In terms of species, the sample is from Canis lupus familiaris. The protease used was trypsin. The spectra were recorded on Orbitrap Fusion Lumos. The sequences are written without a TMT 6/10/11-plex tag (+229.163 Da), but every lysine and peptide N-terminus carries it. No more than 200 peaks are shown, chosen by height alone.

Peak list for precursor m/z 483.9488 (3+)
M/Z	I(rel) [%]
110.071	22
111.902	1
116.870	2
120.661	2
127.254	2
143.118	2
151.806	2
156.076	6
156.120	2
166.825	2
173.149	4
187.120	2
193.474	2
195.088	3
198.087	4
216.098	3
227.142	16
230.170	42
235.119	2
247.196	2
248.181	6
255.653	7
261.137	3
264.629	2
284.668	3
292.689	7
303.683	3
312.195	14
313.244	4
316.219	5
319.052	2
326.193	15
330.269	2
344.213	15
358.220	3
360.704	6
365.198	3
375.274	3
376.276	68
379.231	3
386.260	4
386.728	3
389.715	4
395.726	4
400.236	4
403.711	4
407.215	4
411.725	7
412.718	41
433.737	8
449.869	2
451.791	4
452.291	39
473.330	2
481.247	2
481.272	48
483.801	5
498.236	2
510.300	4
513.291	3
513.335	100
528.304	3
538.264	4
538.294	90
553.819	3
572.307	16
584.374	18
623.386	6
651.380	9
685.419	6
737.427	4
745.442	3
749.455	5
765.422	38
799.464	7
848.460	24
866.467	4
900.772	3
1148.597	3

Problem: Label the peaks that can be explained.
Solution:
mz,ion
376.276,y1 +K
513.335,y2 +H
584.374,y3 +A
292.689,y3++
685.419,y4 +T
799.464,y5 +N
400.236,y5++
553.819,y8++ +HGI
344.213,b1 +N
481.272,b2 +H
538.294,b3 +G
651.380,b4 +I
326.193,b4++
765.422,b5 +N
866.467,b6 +T
433.737,b6++
261.137,b3-NH3++
848.460,b6-H2O
316.219,a1
510.300,a3
623.386,a4
737.427,a5
195.088,internal HG
198.087,internal NT-H2O
216.098,internal NT
110.071,immonium H
230.170,intact tag

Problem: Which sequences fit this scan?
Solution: NHGINTAHK - 99%

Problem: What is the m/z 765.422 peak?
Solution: The signal at m/z 765.422 corresponds to b5, namely the first 5 residues (NHGIN), charge 1+.

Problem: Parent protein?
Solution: Low molecular weight phosphotyrosine protein phosphatase (A0A8C0NA22), residues 66 to 74.